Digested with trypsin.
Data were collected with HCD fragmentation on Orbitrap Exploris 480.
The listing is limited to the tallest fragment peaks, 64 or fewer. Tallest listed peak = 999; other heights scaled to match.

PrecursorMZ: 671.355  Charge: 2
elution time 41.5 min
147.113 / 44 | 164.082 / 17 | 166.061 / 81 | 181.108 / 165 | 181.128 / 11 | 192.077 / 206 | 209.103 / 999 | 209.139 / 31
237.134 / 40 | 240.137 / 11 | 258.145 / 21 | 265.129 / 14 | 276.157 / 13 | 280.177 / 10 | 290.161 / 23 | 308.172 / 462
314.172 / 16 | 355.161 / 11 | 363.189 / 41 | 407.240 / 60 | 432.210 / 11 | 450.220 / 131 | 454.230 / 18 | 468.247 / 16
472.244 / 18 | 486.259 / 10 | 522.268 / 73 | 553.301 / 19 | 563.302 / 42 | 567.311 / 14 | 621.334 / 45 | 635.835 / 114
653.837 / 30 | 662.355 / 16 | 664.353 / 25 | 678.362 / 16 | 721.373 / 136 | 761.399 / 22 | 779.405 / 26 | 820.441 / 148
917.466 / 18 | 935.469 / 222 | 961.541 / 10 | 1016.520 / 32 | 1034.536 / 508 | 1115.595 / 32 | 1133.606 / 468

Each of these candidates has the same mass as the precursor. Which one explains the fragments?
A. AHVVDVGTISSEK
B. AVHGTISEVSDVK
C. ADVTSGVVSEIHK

The answer is A.

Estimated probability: 99%
Interpreted peaks: y1 at 147.113 | a2 at 181.108 | b2 at 209.103 | internal-HV-CO at 209.139 | internal-HV at 237.134 | y2-H2O at 258.145 | y2 at 276.157 | a3 at 280.177 | b3-H2O at 290.161 | b3 at 308.172 | internal-VVD at 314.172 | y3 at 363.189 | b4 at 407.240 | y4-H2O at 432.210 | y4 at 450.220 | b5 at 522.268 | y5 at 563.302 | y11++ at 567.311 | b6 at 621.334 | y12++ at 635.835 | prec-H2O++ at 662.355 | y6 at 664.353 | b7 at 678.362 | y7 at 721.373 | b8-H2O at 761.399 | b8 at 779.405 | y8 at 820.441 | y9-H2O at 917.466 | y9 at 935.469 | y10-H2O at 1016.520 | y10 at 1034.536 | y11-H2O at 1115.595 | y11 at 1133.606